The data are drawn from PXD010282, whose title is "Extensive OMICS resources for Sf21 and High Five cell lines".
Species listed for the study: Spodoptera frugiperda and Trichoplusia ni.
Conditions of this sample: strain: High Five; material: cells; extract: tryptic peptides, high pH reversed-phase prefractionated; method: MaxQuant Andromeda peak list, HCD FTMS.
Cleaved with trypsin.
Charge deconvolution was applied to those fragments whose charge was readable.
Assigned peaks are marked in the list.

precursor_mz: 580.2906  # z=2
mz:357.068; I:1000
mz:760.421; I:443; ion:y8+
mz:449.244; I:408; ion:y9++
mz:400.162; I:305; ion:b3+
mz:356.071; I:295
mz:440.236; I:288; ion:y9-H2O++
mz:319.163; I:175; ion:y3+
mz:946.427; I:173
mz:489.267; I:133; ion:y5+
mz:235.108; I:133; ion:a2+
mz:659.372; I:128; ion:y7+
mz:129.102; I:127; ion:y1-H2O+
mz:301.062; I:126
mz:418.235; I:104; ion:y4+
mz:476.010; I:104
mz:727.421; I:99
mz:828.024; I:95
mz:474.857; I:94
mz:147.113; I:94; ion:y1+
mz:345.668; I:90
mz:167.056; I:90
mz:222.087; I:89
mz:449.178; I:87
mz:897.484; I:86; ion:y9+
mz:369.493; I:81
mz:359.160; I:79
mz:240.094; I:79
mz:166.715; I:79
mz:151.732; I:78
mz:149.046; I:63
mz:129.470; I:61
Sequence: DFHTAVAVGDK 99%
Formula: C51H78N14O17
Theoretical neutral mass: 1158.5669 Da
Precursor error: -0.2 ppm
Organism: Trichoplusia ni
Residues whose order the peaks leave open: D1-F2, A5-V6, G9-D10